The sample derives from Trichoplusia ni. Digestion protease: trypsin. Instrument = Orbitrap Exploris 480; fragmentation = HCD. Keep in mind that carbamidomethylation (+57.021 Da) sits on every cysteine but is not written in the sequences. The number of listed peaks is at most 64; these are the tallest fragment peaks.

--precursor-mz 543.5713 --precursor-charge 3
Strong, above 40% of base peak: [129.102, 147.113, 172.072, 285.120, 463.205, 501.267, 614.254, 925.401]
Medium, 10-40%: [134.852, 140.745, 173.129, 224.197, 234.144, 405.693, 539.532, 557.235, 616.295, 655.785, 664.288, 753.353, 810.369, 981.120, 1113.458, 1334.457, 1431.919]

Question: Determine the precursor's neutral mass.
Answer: Multiplying (m/z − 1.00728) by 3 gives a neutral mass of 1627.692 Da.

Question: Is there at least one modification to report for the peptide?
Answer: Yes. Modification list: deamidation on N9.

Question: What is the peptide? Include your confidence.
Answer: GGSTVNGMN[+0.9840]GHDGPAEK
Confidence: 99%
Also possible: n/a

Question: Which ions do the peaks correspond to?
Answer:
m/z 129.102: y1-H2O
m/z 147.113: y1
m/z 172.072: NG internal
m/z 285.120: b4-H2O
m/z 405.693: y8 2+
m/z 463.205: y9 2+
m/z 501.267: y5
m/z 557.235: y11 2+
m/z 614.254: y12 2+
m/z 616.295: y6
m/z 753.353: y7
m/z 810.369: y8
m/z 925.401: y9
m/z 1113.458: y11

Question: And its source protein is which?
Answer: PTB domain-containing adapter protein ced-6 isoform X1 (LOC113504275, A0A7E5WNI0), residues 161 to 177.

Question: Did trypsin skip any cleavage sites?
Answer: Zero missed sites.

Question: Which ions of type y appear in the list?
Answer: y1, y5, y6, y7, y8, y9, y11 and y12.

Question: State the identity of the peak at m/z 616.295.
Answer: That peak, m/z 616.295, is y6: the last 6 residues (DGPAEK), charge 1+.